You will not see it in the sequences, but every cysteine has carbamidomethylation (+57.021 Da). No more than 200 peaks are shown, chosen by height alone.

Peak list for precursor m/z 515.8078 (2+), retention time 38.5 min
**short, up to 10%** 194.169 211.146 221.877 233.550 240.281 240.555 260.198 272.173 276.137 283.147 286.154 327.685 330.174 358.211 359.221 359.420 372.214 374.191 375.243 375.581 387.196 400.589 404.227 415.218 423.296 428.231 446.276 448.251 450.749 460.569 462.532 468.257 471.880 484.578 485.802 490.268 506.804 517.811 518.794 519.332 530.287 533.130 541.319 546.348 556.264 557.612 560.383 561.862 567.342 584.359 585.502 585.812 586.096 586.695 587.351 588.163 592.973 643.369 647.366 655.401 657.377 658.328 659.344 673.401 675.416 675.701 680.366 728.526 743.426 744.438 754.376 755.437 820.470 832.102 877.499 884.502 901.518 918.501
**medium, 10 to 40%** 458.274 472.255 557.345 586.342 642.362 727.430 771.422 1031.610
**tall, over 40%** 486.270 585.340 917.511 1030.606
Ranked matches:
* PIFVQWLK (70%)
* PIFQVWLK (15%)
Peak identities, assuming the first: 211.146 (b2); 260.198 (y2); 358.211 (b3); 428.231 (internal-QWL); 446.276 (y3); 506.804 (prec-H2O++); 557.345 (a5); 585.340 (b5); 673.401 (y5); 743.426 (a6); 771.422 (b6); 820.470 (y6); 884.502 (b7); 1030.606 (prec); 1031.610 (prec 13C)

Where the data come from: Species: Homo sapiens. The digesting enzyme was trypsin. Which instrument? maXis.